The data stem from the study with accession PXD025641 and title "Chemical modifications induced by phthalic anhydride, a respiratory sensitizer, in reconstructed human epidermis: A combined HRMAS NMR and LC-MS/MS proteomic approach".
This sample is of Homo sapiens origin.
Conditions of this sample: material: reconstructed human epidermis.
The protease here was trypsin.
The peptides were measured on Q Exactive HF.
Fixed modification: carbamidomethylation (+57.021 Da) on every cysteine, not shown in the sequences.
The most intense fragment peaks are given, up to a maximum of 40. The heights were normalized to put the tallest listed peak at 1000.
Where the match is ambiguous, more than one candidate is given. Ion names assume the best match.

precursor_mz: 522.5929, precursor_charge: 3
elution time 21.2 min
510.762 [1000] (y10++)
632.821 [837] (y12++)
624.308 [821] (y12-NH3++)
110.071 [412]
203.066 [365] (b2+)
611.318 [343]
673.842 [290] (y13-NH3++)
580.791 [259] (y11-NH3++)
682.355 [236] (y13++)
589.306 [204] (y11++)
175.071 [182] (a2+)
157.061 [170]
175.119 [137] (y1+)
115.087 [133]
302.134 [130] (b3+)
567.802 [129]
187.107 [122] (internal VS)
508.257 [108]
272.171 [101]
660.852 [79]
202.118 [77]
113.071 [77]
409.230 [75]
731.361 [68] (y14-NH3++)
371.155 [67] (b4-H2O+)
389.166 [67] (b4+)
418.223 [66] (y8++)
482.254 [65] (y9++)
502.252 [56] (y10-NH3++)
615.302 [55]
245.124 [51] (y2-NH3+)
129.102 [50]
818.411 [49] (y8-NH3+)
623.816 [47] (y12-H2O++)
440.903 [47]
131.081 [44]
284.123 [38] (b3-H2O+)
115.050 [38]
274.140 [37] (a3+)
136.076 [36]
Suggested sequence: SDVSR[Deamidated]GQSGSRSVSR - 90%
Modified residues: citrullination on R5
Chemical formula: C59H104N24O26
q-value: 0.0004
Precursor neutral mass: 1564.757 Da